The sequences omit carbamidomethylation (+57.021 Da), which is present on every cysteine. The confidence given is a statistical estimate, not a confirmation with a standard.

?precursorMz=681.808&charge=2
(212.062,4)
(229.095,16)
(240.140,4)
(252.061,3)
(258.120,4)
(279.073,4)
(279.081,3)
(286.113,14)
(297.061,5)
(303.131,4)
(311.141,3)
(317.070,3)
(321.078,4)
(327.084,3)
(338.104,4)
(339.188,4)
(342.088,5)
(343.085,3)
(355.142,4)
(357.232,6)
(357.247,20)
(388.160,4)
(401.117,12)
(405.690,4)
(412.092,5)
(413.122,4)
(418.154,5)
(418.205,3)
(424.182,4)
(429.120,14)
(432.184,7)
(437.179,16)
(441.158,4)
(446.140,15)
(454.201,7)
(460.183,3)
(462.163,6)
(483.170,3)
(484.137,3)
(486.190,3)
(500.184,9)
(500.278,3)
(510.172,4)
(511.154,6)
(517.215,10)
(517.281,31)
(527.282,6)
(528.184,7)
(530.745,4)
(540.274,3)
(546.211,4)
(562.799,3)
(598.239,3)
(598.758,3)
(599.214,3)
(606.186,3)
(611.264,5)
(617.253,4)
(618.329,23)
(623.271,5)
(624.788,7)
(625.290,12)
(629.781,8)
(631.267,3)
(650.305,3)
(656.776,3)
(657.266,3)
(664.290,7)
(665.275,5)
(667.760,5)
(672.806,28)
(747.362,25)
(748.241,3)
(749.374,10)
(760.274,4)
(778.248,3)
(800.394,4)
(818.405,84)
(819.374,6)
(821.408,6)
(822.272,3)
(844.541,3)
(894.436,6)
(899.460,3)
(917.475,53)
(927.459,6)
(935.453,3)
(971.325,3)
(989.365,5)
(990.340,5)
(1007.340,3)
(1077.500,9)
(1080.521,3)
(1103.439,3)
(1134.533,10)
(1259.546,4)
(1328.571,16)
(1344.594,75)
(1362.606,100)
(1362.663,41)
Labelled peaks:
m/z 357.247: y(3)
m/z 517.281: y(4)
m/z 618.329: y(5)
m/z 747.362: y(6)
m/z 818.405: y(7)
m/z 917.475: y(8)
m/z 1077.500: y(9)
m/z 1134.533: y(10)
m/z 624.788: y(11)^2
m/z 229.095: b(2)
m/z 286.113: b(3)
m/z 446.140: b(4)
m/z 1103.439: b(10)
m/z 800.394: y(7)-H2O
m/z 899.460: y(8)-H2O
m/z 530.745: y(9)-NH3^2
m/z 429.120: b(4)-NH3
m/z 528.184: b(5)-NH3
m/z 598.239: b(6)-H2O
m/z 599.214: b(6)-NH3
m/z 989.365: b(9)-NH3
m/z 258.120: a(3)
m/z 672.806: precursor-H2O^2
m/z 1362.606: precursor
m/z 460.183: CVAE internal
m/z 462.163: AETC internal
Proposed peptide: NNGCVAETCPLK (99%)
PTMs: only the fixed ones | Chemical formula: C54H91N17O20S2 | Calculated mass: 1361.6068 Da | Share of listed intensity explained: 51% | Cleavages seen: 10 of 11 | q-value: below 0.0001 | Source protein: cysteine-S-conjugate beta-lyase (Amuc_1798, B2UN05) | Location: 126-137 | Species: Akkermansia muciniphila

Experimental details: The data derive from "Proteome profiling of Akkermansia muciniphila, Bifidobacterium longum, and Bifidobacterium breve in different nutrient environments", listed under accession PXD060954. The analysed material came from Akkermansia muciniphila ATCC BAA-835. Conditions of this sample: strain: ATCC BAA-835; treatment: monoculture; medium: BHI base medium; material: cell pellet; time: 24 h. Cleaved with trypsin. Acquisition was done on timsTOF Pro.